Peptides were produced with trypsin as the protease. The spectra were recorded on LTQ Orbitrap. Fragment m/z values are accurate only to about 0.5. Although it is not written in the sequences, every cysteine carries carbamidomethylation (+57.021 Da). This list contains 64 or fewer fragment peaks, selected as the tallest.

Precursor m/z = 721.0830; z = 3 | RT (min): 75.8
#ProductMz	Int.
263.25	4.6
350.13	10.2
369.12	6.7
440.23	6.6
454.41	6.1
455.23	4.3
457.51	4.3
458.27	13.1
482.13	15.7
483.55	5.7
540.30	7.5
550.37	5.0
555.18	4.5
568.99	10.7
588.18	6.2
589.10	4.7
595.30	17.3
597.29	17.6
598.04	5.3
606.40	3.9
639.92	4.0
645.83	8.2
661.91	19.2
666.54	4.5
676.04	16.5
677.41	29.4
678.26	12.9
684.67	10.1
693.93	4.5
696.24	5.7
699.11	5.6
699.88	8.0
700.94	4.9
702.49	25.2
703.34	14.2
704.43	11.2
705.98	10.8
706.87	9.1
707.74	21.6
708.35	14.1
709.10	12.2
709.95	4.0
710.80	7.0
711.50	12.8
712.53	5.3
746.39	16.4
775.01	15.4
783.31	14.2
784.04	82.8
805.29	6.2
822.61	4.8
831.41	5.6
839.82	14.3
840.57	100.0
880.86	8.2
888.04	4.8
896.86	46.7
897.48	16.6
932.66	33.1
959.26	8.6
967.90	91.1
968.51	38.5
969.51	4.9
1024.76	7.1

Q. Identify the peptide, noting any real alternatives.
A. LLAALLEDEGGNGR(+6.02)PLLQAAK(+6.02) (confident)

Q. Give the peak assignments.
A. {"y16++": 840.57, "y19++": 967.90, "y15++": 784.04, "y17++": 896.86, "y18++": 932.66, "y13++": 661.91, "y12++": 597.29, "b6+": 595.30, "y7+": 746.39, "b5+": 482.13, "y15-H2O++": 775.01, "b14++": 708.35, "y11++": 568.99, "y19+++": 645.83, "y10++": 540.30, "y20++": 1024.76, "b4+": 369.12}

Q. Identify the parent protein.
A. Talin-1 (Tln1, P26039), residues 593 to 613.

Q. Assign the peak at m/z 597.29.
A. m/z 597.29 corresponds to y12++, i.e. the last 12 residues (GGNGRPLLQAAK), charge 2+.

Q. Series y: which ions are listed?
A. y7, y10, y11, y12, y13, y15, y16, y17, y18, y19 and y20.